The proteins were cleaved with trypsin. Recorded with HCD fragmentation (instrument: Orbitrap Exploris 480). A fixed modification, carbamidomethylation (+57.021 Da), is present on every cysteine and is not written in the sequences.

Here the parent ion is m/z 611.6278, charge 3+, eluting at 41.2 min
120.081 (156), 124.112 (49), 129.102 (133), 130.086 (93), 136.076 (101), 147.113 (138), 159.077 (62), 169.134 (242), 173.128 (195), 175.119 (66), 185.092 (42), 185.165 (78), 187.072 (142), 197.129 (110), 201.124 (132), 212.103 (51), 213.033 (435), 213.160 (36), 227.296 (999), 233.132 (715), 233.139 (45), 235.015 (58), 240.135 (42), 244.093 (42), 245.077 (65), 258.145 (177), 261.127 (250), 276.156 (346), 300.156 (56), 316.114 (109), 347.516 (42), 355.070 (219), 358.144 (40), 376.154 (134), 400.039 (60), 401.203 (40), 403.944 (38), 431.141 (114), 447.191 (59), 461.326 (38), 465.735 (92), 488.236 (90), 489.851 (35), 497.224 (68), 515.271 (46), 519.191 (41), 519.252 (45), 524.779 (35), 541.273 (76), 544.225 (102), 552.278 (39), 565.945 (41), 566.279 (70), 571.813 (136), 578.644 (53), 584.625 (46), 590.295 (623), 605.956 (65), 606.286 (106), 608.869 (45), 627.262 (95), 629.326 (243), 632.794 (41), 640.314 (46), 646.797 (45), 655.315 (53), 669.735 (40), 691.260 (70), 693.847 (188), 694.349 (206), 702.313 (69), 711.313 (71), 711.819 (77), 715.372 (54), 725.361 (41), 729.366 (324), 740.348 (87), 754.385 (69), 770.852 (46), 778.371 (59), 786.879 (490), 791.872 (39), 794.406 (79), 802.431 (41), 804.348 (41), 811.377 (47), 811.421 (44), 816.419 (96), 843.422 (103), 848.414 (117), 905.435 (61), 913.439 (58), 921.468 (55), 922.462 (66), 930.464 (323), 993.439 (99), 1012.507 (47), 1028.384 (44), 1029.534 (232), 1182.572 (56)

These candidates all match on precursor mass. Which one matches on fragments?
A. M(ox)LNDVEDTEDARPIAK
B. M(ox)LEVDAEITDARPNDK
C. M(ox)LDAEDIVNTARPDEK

C - M(ox)LDAEDIVNTARPDEK. For the b and y ions, the match counts are 4 for A, 8 for B and 20 for C.

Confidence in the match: 99%
Peaks accounted for: 129.102 = y1-18; 130.086 = y1-17; 147.113 = y1; 159.077 = int. DA-28; 185.165 = int. IV-28; 187.072 = int. DA; 197.129 = b2-64; 213.160 = int. IV; 233.132 = a2; 245.077 = int. ED; 258.145 = y2-18; 261.127 = b2; 276.156 = y2; 300.156 = int. LDA; 316.114 = int. DAE; 358.144 = b3-18; 376.154 = b3; 431.141 = int. DAED; 447.191 = b4; 465.735 = y8^2; 488.236 = y4; 515.271 = y9^2; 571.813 = y10^2; 590.295 = prec-64^3; 605.956 = prec-17^3; 606.286 = prec-17^3 iso1; 627.262 = b6-64; 629.326 = y11^2; 691.260 = b6; 693.847 = y12^2; 694.349 = y12^2 iso1; 715.372 = y6; 729.366 = y13^2; 740.348 = b7-64; 770.852 = b14-17^2; 778.371 = y14-17^2; 786.879 = y14^2; 804.348 = b7; 816.419 = y7; 843.422 = y15^2; 913.439 = y8-17; 930.464 = y8; 1012.507 = y9-17; 1029.534 = y9